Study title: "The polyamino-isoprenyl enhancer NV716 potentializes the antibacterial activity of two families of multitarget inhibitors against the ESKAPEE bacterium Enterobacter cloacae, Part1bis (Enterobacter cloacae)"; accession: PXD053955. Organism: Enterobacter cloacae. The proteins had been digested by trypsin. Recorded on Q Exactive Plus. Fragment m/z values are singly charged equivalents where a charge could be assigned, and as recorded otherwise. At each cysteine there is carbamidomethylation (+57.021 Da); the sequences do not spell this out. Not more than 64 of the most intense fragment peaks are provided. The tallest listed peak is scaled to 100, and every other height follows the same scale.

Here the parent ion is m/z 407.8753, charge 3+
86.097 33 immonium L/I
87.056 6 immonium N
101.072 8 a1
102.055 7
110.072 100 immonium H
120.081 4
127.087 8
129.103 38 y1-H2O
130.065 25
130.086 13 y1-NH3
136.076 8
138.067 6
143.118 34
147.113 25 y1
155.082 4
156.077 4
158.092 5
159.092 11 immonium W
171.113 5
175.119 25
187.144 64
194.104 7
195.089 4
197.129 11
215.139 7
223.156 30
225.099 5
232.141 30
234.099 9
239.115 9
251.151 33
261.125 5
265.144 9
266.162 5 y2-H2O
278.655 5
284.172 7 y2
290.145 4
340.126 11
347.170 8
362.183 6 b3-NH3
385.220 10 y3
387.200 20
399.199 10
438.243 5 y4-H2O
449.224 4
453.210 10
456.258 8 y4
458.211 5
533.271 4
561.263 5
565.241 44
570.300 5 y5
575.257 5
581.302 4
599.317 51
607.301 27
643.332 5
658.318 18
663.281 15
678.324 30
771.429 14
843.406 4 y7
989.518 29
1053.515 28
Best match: QLHSWNATHK
Estimated probability: 0.99
Monoisotopic mass: 1220.6051 Da
Error: -0.8 ppm
Explained intensity: 28%
Bond coverage: 6 of 9